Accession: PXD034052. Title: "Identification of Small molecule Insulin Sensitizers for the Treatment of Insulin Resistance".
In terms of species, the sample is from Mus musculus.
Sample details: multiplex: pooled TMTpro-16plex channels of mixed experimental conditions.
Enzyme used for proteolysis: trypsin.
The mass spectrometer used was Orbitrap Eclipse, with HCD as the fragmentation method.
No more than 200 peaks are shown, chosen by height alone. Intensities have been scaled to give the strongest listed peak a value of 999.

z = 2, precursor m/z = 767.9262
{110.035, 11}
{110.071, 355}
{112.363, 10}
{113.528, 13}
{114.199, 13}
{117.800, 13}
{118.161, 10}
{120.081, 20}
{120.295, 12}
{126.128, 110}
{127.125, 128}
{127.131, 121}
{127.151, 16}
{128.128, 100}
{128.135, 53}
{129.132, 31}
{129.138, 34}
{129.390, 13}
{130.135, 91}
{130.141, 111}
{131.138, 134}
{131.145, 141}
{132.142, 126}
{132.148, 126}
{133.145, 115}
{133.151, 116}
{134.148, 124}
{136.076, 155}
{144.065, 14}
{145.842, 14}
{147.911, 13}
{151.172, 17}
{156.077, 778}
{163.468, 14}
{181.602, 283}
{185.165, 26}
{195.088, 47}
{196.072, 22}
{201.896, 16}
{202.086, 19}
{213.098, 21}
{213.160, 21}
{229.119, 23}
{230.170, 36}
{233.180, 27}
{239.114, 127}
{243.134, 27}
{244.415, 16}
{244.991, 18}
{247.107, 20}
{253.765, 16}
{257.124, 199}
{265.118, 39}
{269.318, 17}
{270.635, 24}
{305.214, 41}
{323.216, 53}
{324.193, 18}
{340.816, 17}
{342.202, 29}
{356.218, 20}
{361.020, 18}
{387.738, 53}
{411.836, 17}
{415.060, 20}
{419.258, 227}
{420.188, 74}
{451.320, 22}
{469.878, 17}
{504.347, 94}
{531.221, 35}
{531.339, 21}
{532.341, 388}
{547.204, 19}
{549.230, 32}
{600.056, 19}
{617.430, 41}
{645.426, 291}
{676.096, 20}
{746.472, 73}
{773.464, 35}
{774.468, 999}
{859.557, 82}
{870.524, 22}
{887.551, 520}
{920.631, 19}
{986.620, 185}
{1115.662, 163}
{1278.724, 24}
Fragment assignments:
b4+: 774.468
y1+: 156.077
b5+: 887.551
b2+: 532.341
imm. H: 110.071
b3+: 645.426
b1+: 419.258
y2+: 257.124
b6+: 986.620
b7+: 1115.662
imm. Y: 136.076
reporter: 131.145
reporter: 131.138
reporter: 127.125
y2-H2O+: 239.114
reporter: 132.148
reporter: 132.142
reporter: 134.148
reporter: 127.131
reporter: 133.151
reporter: 133.145
reporter: 130.141
reporter: 126.128
reporter: 128.128
a2+: 504.347
reporter: 130.135
a5+: 859.557
y3+: 420.188
a4+: 746.472
reporter: 128.135
a3+: 617.430
cleaved tag: 305.214
int. YT: 265.118
y4-H2O+: 531.221
reporter: 129.138
y4+: 549.230
reporter: 129.132
int. ELV: 342.202
int. LE: 243.134
int. LV-CO: 185.165
b8+: 1278.724
int. VE: 229.119
b5-NH3+: 870.524
int. LV: 213.160
int. LLE: 356.218
int. YT-H2O: 247.107
int. ELV-H2O: 324.193
Peptide: (tmtpro)-NLLELVEYTH - 99%
Formula: C64[13C]7H112N14[15N]2O21
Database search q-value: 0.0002
Taxon: Mus musculus
Neutral mass: 1533.838 Da
Residues the ladder does not order: none